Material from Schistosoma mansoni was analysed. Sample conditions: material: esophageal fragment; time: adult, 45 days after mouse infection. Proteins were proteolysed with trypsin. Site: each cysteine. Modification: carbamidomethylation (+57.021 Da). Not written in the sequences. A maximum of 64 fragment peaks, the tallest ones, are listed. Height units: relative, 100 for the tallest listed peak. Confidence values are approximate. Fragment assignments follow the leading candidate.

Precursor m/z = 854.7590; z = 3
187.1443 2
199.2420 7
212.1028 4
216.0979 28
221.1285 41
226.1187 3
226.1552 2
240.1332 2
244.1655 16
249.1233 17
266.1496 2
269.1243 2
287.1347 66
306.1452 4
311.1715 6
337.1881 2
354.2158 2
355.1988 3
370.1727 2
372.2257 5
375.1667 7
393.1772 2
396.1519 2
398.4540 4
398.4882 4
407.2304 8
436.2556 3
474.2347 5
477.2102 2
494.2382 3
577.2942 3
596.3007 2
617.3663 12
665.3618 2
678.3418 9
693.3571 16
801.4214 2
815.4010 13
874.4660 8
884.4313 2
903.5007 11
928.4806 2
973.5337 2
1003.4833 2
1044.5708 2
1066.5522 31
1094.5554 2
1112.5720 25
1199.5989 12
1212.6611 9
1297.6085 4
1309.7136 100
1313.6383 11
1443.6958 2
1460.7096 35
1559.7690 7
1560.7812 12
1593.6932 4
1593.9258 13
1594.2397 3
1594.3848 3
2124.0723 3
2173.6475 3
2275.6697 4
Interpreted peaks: 577.29 = y5, 678.34 = y6, 815.40 = y7, 928.48 = y8, 1112.57 = y10, 1199.60 = y11, 1313.64 = y12, 1460.71 = y13, 1559.77 = y14, 249.12 = b2, 306.15 = b3, 393.18 = b4, 1003.48 = b11, 1094.56 = y10-H2O, 1443.70 = y13-NH3, 375.17 = b4-H2O, 474.23 = b5-H2O, 221.13 = a2, 269.12 = internal-GPN, 311.17 = internal-PNV, 1560.78 = y14 isotope
ID: TFGSVGSGPNVVFNSPSIHTNTTNK
Estimated probability: 99%
Not ruled out: -
Modified residues: none
Molecular formula: C111H172N32O38
Explained intensity: 35%
Bond coverage: 12 of 24
Measured neutral mass: 2561.255 Da
Residues whose order the peaks leave open: T1-F2, V5-V11, P16-S17, N21-K25
Likely also present: TNAIPPAAVQEPIYPK, 2+, precursor 854.97. Ions: 216.10 = b2, 244.17 = y2, 287.13 = b3, 407.23 = y3, 617.37 = y5, 665.36 = b7, 874.47 = y7, 973.53 = y8, 1044.57 = y9, 1212.66 = y11, 1309.71 = y12